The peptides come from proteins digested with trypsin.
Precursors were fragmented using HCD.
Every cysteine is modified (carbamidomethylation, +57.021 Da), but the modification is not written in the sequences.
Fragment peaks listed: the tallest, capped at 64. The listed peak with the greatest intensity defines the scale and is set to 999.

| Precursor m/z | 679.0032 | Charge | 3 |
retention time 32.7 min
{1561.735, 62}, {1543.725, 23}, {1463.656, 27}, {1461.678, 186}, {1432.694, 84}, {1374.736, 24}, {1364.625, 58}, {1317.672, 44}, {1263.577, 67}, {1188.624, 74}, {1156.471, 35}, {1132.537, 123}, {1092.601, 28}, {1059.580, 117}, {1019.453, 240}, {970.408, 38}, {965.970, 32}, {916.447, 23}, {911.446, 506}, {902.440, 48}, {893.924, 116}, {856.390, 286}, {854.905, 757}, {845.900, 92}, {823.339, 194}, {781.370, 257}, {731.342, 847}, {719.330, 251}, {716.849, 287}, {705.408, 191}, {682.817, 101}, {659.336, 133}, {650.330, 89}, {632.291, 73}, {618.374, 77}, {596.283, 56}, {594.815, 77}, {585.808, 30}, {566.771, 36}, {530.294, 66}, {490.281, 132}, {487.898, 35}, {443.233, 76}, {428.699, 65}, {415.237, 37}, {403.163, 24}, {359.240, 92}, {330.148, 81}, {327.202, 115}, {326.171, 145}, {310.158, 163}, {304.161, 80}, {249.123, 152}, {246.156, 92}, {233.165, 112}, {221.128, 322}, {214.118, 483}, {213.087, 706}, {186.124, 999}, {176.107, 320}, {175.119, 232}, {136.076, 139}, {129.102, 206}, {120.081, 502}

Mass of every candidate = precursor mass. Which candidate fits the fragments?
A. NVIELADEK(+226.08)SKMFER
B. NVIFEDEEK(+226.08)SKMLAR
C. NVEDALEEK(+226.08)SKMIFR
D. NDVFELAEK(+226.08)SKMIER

Answer: B
Ion matches (b and y): 6 for A, 20 for B, 3 for C and 4 for D.

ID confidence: 0.90
Fragment assignments:
- 175.119: y1
- 246.156: y2
- 359.240: y3
- 490.281: y4
- 618.374: y5
- 705.408: y6
- 1059.580: y7
- 530.294: y7^2
- 1188.624: y8
- 594.815: y8^2
- 1317.672: y9
- 659.336: y9^2
- 1432.694: y10
- 716.849: y10^2
- 1561.735: y11
- 781.370: y11^2
- 854.905: y12^2
- 911.446: y13^2
- 214.118: b2
- 327.202: b3
- 585.808: y8-H2O^2
- 650.330: y9-H2O^2
- 1543.725: y11-H2O
- 845.900: y12-H2O^2
- 902.440: y13-H2O^2
- 186.124: a2
- 120.081: immonium F